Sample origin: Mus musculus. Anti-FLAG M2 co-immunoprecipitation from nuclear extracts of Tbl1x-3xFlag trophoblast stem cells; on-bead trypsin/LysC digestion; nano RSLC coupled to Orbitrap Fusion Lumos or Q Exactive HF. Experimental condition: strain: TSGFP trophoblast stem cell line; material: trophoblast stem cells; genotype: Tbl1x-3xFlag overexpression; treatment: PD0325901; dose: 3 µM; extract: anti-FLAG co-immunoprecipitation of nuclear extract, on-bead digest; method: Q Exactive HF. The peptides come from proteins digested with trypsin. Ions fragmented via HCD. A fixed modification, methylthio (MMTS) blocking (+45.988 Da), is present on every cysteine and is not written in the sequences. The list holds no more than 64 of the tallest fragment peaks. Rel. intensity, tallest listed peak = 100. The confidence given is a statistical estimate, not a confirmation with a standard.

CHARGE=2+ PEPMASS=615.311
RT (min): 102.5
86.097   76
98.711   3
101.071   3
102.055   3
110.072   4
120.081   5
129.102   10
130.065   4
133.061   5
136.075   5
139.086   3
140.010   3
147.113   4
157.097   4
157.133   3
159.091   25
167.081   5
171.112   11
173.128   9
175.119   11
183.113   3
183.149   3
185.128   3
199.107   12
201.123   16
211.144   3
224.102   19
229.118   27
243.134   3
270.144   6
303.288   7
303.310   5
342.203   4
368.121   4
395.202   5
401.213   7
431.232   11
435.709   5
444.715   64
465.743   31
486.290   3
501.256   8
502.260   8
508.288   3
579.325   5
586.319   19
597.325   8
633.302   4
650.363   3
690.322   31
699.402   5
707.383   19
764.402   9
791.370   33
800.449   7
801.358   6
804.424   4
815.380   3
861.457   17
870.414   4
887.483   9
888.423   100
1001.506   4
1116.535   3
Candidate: LDIPTGMTPER
Probability correct: 99%
Modified residues: none | Formula: C52H88N14O18S | Calculated monoisotopic mass: 1228.6122 Da | Matched intensity: 59% | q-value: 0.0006 | Taxon: Mus musculus | Observed mass: 1228.607 Da | Order not fixed by the main ion series: P9-E10
Fragment annotation: immonium L/I = 86.097; immonium E = 102.055; int. PT-CO = 171.112; y1 = 175.119; int. IP-CO = 183.149; int. PT = 199.107; a2 = 201.123; int. IP = 211.144; b2 = 229.118; b3 = 342.203; y3 = 401.213; y8-H2O++ = 435.709; y8++ = 444.715; y9++ = 501.256; y4 = 502.260; b6 = 597.325; y5 = 633.302; y6 = 690.322; y7 = 791.370; y8-H2O = 870.414; y8 = 888.423; y9 = 1001.506; y10 = 1116.535
Probable second peptide in the scan: GVWSTLPVNEK, charge 2, m/z 615.33; its peaks: y1 = 147.113; b2 = 157.097; y5 = 586.319; y6 = 699.402; y7 = 800.449; y8 = 887.483